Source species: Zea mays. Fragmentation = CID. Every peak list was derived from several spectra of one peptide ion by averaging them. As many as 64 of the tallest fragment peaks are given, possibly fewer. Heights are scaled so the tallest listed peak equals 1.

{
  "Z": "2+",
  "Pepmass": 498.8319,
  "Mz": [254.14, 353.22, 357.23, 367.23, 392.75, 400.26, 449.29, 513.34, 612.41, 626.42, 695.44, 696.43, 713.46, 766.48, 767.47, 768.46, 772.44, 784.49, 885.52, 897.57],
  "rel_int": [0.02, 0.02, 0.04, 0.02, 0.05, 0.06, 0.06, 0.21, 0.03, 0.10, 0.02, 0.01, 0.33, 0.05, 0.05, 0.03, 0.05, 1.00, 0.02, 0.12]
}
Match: VIASLLKPR, probability 99%
Elemental formula: C46H85N13O11
Monoisotopic mass: 995.6492 Da
Explained intensity: 94%
Annotated peaks:
b4-H2O	353.22
y6^2	357.23
y7^2	392.75
y3	400.26
y8^2	449.29
y4	513.34
y5	626.42
y6-H2O	695.44
y6-NH3	696.43
y6	713.46
y7-H2O	766.48
y7-NH3	767.47
y7-NH3+i	768.46
y7	784.49
y8	897.57